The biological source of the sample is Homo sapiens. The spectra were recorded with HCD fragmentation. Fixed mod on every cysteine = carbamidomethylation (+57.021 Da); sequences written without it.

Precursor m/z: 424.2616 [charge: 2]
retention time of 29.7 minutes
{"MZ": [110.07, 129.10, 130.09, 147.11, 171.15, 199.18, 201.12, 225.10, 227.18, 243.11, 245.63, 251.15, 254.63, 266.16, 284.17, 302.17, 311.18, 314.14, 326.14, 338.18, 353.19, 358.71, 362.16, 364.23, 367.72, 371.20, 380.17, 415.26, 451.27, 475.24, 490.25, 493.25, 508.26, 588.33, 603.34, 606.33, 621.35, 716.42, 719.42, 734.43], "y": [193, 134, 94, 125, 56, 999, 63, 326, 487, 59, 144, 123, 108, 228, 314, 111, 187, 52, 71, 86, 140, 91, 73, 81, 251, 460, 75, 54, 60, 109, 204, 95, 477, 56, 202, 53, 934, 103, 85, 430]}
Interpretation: ILLHSHK
Chance of being right: 99%
Bonds covered: 6 of 6
Organism: Homo sapiens
Residues whose order the peaks leave open: none
Matched peaks: {"110.07": "immonium H", "129.10": "y1-H2O", "130.09": "y1-NH3", "147.11": "y1", "199.18": "a2", "225.10": "internal-HS", "227.18": "b2", "245.63": "y4-H2O^2", "251.15": "internal-LH", "254.63": "y4^2", "266.16": "y2-H2O", "284.17": "y2", "302.17": "y5-H2O^2", "311.18": "y5^2", "338.18": "internal-LHS", "353.19": "y3-H2O", "358.71": "y6-H2O^2", "362.16": "internal-HSH", "364.23": "internal-LLH", "367.72": "y6^2", "371.20": "y3", "415.26": "precursor-H2O^2", "451.27": "internal-LLHS", "475.24": "internal-LHSH", "490.25": "y4-H2O", "508.26": "y4", "603.34": "y5-H2O", "621.35": "y5", "716.42": "y6-H2O", "734.43": "y6"}